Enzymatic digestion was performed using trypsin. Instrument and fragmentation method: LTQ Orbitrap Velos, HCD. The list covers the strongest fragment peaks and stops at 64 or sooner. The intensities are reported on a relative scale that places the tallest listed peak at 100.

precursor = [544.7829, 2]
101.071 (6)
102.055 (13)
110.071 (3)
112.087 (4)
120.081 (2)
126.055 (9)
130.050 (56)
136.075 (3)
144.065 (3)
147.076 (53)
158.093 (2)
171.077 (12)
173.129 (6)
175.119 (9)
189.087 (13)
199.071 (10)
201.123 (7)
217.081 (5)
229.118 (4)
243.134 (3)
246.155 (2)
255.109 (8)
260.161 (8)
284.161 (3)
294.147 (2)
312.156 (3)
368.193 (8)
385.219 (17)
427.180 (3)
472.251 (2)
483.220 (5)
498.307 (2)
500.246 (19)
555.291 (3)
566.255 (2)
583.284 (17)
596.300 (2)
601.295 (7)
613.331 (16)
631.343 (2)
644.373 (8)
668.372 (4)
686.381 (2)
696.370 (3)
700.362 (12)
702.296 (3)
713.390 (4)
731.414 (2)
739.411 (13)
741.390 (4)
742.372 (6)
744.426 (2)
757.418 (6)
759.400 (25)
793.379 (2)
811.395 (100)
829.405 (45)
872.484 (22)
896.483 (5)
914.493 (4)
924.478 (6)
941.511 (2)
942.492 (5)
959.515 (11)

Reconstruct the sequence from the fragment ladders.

The precursor sits at m/z 544.7829 with charge 2+, so the neutral mass is 1087.551 Da.

y ladder (C-terminus first), start = water + proton (19.018):
y1 147.076: +128.058 = Q
y2 260.161: +113.085 = L/I
y ion 644.373: +384.212 = a stretch of undetermined residues
y ion 759.400: +115.027 = D
y ion 872.484: +113.084 = L/I
y ion 959.515: +87.031 = S
Final y -> MH+: 129.04 = E

From the N-terminus, the b series, with one proton (1.007) as its origin:
b2 217.081: +216.074 = possibly C + L/I, or D + T, or E + S (order not shown)
b ion 601.295: +384.214 = a stretch of undetermined residues
b ion 829.405: +228.110 = possibly D + L/I, or E + V, or M + P (order not shown)
b ion 942.492: +113.087 = L/I
How far from the last b ion to MH+ minus water? 128.06 = Q

Across the two ladders, b 601.295 to the complement of y 644.373: 156.10 = R

Combined: ESLDR[228.110 Da]LQ. These steps give only the mass of each gap. I and L are not distinguished.

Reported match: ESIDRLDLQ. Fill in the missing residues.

- LD: calculated 228.111, observed 228.110
The whole peptide comes to 1087.551 Da, against 1087.551 measured.

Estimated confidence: 0.99
Peak assignments: immonium Q at 101.07, a1 at 102.06, immonium R-NH3 at 112.09, y1-NH3 at 130.05, y1 at 147.08, SI-CO internal at 173.13, a2 at 189.09, b2-H2O at 199.07, SI internal at 201.12, b2 at 217.08, ID internal at 229.12, y2-NH3 at 243.13, y2 at 260.16, b3-H2O at 312.16, IDR internal at 385.22, b4-H2O at 427.18, SIDR internal at 472.25, IDRL internal at 498.31, DRLD internal at 500.25, b5-H2O at 583.28, b5 at 601.30, y5 at 644.37, b6-H2O at 696.37, y6-H2O at 741.39, y6-NH3 at 742.37, y6 at 759.40, b7-H2O at 811.40, b7 at 829.41, y7 at 872.48, a8 at 914.49, b8-H2O at 924.48, y8-H2O at 941.51, b8 at 942.49, y8 at 959.52